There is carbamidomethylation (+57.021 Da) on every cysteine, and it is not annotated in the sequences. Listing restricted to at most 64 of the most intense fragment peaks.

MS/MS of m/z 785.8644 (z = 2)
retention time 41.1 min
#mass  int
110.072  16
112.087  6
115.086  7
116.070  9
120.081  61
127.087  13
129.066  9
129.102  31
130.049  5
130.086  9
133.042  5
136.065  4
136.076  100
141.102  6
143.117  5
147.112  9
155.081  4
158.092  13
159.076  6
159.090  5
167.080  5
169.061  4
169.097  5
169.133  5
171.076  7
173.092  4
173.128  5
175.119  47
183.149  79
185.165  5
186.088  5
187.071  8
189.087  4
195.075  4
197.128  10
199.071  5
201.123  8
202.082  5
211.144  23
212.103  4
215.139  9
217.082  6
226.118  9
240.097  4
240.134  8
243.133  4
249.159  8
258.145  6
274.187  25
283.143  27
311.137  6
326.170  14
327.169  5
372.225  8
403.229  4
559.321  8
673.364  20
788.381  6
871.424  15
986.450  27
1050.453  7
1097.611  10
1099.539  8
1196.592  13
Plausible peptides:
1. FYPIDM(ox)DNGVEVR: 99%
Mods: oxidation on M6; Theoretical neutral mass: 1569.7133 Da; Precursor error: +0.6 ppm; Share of listed intensity explained: 50%; Order not fixed by the main ion series: F1-Y2, P3-I4, D5-M6, G9-V10
Assigned peaks: y1 175.12, y2 274.19, y3 403.23, y5 559.32, y6 673.36, y7 788.38, y9 1050.45, b2 311.14, y1-NH3 158.09, y8-CH4SO 871.42, y9-CH4SO 986.45, y10-CH4SO 1099.54, y11-CH4SO 1196.59, a2 283.14, internal PID 326.17, immonium R-NH3 112.09, immonium F 120.08, immonium Y 136.08

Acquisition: Digestion was done with trypsin. Fragmentation was done with HCD.